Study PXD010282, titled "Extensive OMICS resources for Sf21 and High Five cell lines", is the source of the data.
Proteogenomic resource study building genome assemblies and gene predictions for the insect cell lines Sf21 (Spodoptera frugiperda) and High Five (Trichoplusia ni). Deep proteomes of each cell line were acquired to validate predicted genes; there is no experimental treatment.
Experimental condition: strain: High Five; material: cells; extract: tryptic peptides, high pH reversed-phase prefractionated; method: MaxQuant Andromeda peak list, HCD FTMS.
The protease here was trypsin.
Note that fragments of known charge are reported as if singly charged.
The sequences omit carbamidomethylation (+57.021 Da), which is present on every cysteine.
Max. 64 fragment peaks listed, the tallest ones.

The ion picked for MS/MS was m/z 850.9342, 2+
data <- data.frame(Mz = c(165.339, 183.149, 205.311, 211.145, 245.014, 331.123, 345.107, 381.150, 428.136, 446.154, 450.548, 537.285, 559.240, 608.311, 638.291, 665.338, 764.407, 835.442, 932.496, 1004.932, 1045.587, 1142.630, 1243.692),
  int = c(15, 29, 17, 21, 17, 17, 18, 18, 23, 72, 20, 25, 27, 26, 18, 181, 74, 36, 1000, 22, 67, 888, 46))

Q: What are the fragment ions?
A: 537.285 y5 | 608.311 y6 +A | 665.338 y7 +G | 764.407 y8 +V | 835.442 y9 +A | 932.496 y10 +P | 1045.587 y11 +L | 1142.630 y12 +P | 1243.692 y13 +T | 559.240 b6 | 638.291 b7-18 | 183.149 internal PL-28 | 211.145 internal PL | 331.123 internal GGDT | 345.107 internal DGGD

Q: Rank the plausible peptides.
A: LDGGDTPLPAVGAGAAYR - 99%

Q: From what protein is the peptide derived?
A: Splicing factor ESS-2 homolog (LOC118275142, A0A9R0DDG9, Spodoptera frugiperda), residues 330 to 347 (shared; other genes: 3).

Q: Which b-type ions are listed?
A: b6.

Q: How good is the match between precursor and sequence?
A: The deviation from the calculated m/z of 850.9338 is +0.5 ppm.

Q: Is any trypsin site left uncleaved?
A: None were missed.